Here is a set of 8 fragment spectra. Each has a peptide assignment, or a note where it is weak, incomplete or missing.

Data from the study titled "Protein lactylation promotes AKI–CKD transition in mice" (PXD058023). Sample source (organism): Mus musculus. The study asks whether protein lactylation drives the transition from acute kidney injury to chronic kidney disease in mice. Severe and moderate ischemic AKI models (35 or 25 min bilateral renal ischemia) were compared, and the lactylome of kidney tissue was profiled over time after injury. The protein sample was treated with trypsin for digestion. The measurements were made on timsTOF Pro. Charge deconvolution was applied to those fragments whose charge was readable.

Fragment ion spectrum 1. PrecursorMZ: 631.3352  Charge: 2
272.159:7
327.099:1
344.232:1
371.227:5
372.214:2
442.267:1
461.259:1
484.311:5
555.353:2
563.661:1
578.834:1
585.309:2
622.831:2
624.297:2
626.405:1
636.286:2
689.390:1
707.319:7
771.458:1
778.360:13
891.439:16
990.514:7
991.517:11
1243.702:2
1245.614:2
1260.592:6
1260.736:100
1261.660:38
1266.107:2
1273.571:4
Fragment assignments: 272.159: b2; 371.227: b3; 484.311: b4; 555.353: b5; 636.286: y6; 707.319: y7; 778.360: y8; 891.439: y9; 990.514: y10; 1261.660: prec
Shortlist:
1. AK[Lactyl]VIAATGSDEK | weak

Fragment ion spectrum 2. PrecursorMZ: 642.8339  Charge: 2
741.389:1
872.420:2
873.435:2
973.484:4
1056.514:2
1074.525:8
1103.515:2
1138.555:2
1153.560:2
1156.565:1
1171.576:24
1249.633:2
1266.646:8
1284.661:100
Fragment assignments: 741.389: y5; 973.484: y7; 1056.514: y8-H2O; 1074.525: y8; 1138.555: b9; 1153.560: y9-H2O; 1171.576: y9; 1284.661: prec
Shortlist:
1. LPTTMK[hydroxyisobutyryl]NHEK | strong

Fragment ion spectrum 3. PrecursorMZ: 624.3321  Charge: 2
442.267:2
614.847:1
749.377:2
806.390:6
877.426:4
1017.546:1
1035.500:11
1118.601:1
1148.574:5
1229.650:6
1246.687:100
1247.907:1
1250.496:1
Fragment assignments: 442.267: b5; 749.377: y6; 806.390: y7; 877.426: y8; 1035.500: y10; 1148.574: y11
Shortlist:
1. VLGTAGSEEGK[Lactyl]K | very weak

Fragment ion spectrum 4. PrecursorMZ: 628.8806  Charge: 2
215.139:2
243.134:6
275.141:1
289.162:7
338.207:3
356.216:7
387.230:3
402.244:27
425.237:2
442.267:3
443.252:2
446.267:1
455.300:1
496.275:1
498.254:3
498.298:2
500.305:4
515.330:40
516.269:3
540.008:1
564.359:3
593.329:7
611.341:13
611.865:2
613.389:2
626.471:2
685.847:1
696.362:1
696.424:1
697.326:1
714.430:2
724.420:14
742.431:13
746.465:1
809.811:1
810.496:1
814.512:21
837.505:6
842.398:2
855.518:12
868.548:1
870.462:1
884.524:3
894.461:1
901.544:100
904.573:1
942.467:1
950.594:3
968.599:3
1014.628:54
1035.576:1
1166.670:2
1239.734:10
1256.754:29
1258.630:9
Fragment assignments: 215.139: a2; 243.134: b2; 289.162: y2; 338.207: b3-H2O; 356.216: b3; 402.244: y3; 425.237: b4-H2O; 442.267: y7-H2O^2; 443.252: b4; 498.298: y4-NH3; 500.305: internal LISK[Carboxymethyl]; 515.330: y4; 564.359: y9^2; 611.341: b5-H2O; 724.420: b6-H2O; 742.431: b6; 814.512: y6; 837.505: b7-H2O; 855.518: b7; 884.524: y7-NH3; 901.544: y7; 950.594: b8-H2O; 968.599: b8; 1014.628: y8; 1256.754: prec
Shortlist:
1. ELISK[Carboxymethyl]ILLNR | moderate

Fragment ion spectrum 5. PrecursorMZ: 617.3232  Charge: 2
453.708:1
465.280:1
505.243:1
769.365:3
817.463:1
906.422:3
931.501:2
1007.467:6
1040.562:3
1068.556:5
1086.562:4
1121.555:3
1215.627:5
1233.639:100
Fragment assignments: 453.708: y6^2; 465.280: b4; 769.365: y5; 906.422: y6; 931.501: b7; 1007.467: y7; 1040.562: a8; 1068.556: b8; 1233.639: prec
Shortlist:
1. LLTHHK[hydroxyisobutyryl]DHF | strong

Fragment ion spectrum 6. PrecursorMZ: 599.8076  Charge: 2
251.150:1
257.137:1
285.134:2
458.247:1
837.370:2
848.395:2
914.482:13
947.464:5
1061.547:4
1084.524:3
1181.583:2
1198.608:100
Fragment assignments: 257.137: a2; 285.134: b2; 914.482: y7; 1061.547: y8; 1198.608: prec
Shortlist:
1. HFPK[Lactyl]HAAYR | very weak

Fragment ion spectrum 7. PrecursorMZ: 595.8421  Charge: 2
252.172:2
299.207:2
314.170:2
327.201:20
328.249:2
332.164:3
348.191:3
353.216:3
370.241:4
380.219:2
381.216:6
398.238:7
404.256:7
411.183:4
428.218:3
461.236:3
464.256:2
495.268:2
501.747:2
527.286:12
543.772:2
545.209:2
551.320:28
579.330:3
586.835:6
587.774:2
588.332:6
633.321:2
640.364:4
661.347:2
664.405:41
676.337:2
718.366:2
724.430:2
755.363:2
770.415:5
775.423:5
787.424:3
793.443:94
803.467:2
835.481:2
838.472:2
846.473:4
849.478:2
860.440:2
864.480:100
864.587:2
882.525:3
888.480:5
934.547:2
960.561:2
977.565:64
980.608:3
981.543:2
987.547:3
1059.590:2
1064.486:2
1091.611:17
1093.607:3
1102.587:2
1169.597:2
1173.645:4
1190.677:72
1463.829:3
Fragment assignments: 299.207: a3; 314.170: internal LAE; 327.201: b3; 348.191: internal FK[Lactyl]; 370.241: a4; 381.216: b4-NH3; 398.238: b4; 404.256: y3; 461.236: internal AELF; 527.286: b5; 551.320: y4; 586.835: prec-H2O^2; 640.364: b6; 664.405: y5; 770.415: b7-NH3; 775.423: y6-H2O; 787.424: b7; 793.443: y6; 846.473: y7-H2O; 864.480: y7; 977.565: y8; 987.547: b8; 1091.611: y9; 1190.677: prec
Shortlist:
1. VNLAELFK[Lactyl]GK | strong

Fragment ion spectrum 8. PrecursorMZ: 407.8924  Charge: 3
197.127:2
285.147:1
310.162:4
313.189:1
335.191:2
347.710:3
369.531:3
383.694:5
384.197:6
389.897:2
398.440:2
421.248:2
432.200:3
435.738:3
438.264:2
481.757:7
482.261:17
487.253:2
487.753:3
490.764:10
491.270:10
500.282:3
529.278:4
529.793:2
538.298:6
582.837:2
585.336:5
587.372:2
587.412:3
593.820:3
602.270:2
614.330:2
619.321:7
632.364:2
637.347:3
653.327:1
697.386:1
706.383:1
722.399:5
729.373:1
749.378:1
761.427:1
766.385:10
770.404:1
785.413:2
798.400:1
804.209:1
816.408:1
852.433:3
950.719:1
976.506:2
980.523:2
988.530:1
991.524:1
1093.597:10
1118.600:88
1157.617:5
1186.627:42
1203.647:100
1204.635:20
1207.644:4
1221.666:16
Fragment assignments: 310.162: y5^2; 335.191: y3; 383.694: y6^2; 432.200: internal FHF; 438.264: b3-H2O; 481.757: y7-H2O^2; 482.261: y4; 490.764: y7^2; 491.270: y7^2 M+1; 529.278: b8-H2O^2; 538.298: y8-H2O^2; 585.336: b4-H2O; 619.321: y5; 722.399: b5-H2O; 766.385: y6; 980.523: y7; 988.530: b7; 1093.597: y8; 1221.666: prec
Shortlist:
1. QLK[hydroxyisobutyryl]FHFTSK | strong